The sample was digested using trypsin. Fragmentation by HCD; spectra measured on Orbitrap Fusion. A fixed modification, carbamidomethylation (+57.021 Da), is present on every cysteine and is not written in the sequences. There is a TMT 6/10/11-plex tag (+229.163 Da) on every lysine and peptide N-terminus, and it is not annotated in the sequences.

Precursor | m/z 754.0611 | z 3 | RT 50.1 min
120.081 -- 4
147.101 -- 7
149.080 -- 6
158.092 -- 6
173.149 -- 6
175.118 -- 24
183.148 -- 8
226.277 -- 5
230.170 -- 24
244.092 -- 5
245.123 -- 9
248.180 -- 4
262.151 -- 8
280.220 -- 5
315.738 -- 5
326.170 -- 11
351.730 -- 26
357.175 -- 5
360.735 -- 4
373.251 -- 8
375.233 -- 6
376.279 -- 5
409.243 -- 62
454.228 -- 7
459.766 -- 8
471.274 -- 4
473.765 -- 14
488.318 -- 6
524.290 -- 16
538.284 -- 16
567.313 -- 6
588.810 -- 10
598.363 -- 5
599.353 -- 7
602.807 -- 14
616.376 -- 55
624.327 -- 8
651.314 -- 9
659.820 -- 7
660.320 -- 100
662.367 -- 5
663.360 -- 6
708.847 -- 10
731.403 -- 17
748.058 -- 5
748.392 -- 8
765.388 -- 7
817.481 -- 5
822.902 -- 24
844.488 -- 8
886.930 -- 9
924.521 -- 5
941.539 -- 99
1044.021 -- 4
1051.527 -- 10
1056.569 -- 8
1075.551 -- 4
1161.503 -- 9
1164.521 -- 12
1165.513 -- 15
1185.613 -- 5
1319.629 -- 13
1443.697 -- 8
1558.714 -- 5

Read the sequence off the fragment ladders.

With a charge of 3+, the precursor at m/z 754.0611 amounts to 2259.161 Da as a neutral molecule.

y ladder, read from the C-terminal end, beginning with water plus a proton (19.018):
y1 175.118: +156.100 = R
y2 262.151: +87.033 = S
y3 375.233: +113.082 = L/I
y4 488.318: +113.085 = L/I
y5 616.376: +128.058 = Q
y6 731.403: +115.027 = D
y7 844.488: +113.085 = L/I
y8 941.539: +97.051 = P
y9 1056.569: +115.030 = D
y10 1185.613: +129.044 = E
y12 1443.697: +258.084 = possibly E + E
y13 1558.714: +115.017 = D
Gap from the last y ion to MH+: 701.45 = a mass that would fit D + K(+229.16), after taking off the terminal +229.16

b ions read from the N-terminal end; the starting point is a proton (1.007):
b(n) 817.481: +816.474 = a gap (residues unknown)
b(n) 1319.629: +502.148 = a gap (residues unknown)

Together the steps give [701.45 Da]D[258.084 Da]EDPLDQLLSR, with each open stretch written as its mass. L is written for L/I.

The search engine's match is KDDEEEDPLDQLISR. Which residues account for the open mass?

- (tmt)-K(tmt)D: calculated 701.448, observed 701.45
- EE: calculated 258.085, observed 258.084
The peptide's calculated mass is 2259.164 Da.

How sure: 99%
Peak annotations: 158.092 y_1-NH3, 175.118 y_1, 230.170 cleaved tag, 244.092 internal DQ, 245.123 y_2-NH3, 262.151 y_2, 326.170 internal DPL, 351.730 b_2++, 357.175 internal LDQ, 375.233 y_3, 409.243 b_3++, 454.228 internal PLDQ, 471.274 y_8++, 473.765 b_4++, 488.318 y_4, 538.284 b_5++, 567.313 internal PLDQL, 598.363 y_5-H2O, 599.353 y_5-NH3, 602.807 b_6++, 616.376 y_5, 651.314 b_7-H2O++, 660.320 b_7++, 708.847 b_8++, 731.403 y_6, 748.058 p-H2O+++, 748.392 p-H2O+++ isotope, 765.388 b_9++, 817.481 b_3, 822.902 b_10++, 844.488 y_7, 886.930 b_11++, 924.521 y_8-NH3, 941.539 y_8, 1056.569 y_9, 1185.613 y_10, 1319.629 b_7, 1443.697 y_12, 1558.714 y_13